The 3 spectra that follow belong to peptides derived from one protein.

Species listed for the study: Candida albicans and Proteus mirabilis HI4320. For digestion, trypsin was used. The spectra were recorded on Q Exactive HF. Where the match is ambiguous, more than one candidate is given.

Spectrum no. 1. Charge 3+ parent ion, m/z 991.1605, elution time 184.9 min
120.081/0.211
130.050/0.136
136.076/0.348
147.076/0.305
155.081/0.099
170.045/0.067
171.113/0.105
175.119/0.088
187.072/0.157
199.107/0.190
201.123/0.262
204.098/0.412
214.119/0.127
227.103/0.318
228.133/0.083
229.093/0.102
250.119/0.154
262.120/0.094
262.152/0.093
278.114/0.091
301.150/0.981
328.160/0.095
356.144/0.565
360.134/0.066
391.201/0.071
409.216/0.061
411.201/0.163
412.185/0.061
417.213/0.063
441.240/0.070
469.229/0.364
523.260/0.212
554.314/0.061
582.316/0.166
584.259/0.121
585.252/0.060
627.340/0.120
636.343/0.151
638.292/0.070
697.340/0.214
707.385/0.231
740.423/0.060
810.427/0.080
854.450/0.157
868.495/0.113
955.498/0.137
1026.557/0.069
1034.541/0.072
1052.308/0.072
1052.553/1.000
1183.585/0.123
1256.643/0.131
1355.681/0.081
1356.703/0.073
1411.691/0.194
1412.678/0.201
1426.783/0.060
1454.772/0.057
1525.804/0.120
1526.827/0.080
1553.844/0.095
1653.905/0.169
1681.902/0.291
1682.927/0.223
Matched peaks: y1 at 175.119, y2 at 262.152, y3 at 409.216, y4 at 523.260, y5 at 636.343, y6 at 707.385, y7 at 854.450, y8 at 955.498, y9 at 1052.553, y10 at 1183.585, y13 at 1411.691, b5 at 584.259, b6 at 697.340, b7 at 810.427, y9-H2O at 1034.541, a2 at 201.123, int. LGG at 228.133, int. GGN at 229.093, int. NVN at 328.160, int. PEE at 356.144, int. GGNM at 360.134, int. NYL at 391.201, int. PTFA at 417.213, int. LPEE at 469.229, int. PEELI at 582.316, F immonium at 120.081, Y immonium at 136.076
Candidate: DLPEELIFNVNYLGGNMPTFALNFSR (0.99)

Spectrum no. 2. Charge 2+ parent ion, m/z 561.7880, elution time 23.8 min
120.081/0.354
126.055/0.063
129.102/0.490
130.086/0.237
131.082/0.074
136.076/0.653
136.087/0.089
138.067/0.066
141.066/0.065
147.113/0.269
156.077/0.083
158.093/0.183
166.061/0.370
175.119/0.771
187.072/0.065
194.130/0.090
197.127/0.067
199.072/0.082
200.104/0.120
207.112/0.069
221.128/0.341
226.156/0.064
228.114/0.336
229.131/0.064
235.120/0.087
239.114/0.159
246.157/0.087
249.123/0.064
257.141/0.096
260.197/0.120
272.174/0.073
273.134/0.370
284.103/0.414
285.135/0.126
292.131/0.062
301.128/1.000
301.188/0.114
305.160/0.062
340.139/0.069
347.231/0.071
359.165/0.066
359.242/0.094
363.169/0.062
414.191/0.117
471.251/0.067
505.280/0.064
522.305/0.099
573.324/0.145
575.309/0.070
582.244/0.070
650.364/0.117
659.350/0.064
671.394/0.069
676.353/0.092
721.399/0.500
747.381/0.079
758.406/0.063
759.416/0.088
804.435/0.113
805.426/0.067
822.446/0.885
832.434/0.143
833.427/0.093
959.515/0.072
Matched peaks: y1 at 175.119, y2 at 246.157, y3 at 359.242, y4 at 522.305, y5 at 650.364, y6 at 721.399, y7 at 822.446, y8 at 959.515, b2 at 301.128, y1-NH3 at 158.093, y2-NH3 at 229.131, y4-NH3 at 505.280, y7-H2O at 804.435, y7-NH3 at 805.426, y8-H2O++ at 471.251, b5-H2O++ at 292.131, a2 at 273.134, int. AQ at 200.104, int. HT at 239.114, int. AQY at 363.169, Y immonium at 136.076
Candidate: YHTAQYLAR (0.99)

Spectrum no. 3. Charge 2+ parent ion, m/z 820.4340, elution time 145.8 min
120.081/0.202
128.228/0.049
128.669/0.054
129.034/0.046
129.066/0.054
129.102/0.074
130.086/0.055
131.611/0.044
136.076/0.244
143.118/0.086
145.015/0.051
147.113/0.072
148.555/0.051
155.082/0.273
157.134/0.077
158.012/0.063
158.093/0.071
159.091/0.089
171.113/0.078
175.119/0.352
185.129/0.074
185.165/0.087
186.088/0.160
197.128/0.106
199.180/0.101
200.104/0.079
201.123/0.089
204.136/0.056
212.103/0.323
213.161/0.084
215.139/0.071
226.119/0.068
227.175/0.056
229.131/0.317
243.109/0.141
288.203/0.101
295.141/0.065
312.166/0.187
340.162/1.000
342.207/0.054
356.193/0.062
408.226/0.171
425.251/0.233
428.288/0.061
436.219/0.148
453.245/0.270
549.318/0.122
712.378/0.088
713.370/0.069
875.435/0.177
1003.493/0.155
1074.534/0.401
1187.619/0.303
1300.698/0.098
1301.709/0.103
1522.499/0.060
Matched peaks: y1 at 175.119, y2 at 288.203, y4 at 549.318, y5 at 712.378, y6 at 875.435, y7 at 1003.493, y8 at 1074.534, y9 at 1187.619, y10 at 1300.698, b2 at 155.082, b3 at 212.103, b4 at 340.162, b5 at 453.245, y1-NH3 at 158.093, b5-NH3 at 436.219, a4 at 312.166, a5 at 425.251, int. IA-CO at 157.134, int. IA at 185.129, int. GQ at 186.088, int. II-CO at 199.180, int. AQ at 200.104, int. II at 227.175, int. GGQ at 243.109, int. GGQI at 356.193, F immonium at 120.081, Y immonium at 136.076, y10 M+1 at 1301.709
Candidate: PGGQIIAQYYNFLR (0.99)

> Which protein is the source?
Glutamate decarboxylase (gadB, B4EWN7, Proteus mirabilis).

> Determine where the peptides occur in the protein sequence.
DLPEELIFNVNYLGGNMPTFALNFSR (289-314), PGGQIIAQYYNFLR (315-328), YHTAQYLAR (342-350).

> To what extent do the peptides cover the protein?
They cover 11% of the protein, 49 of its 463 residues.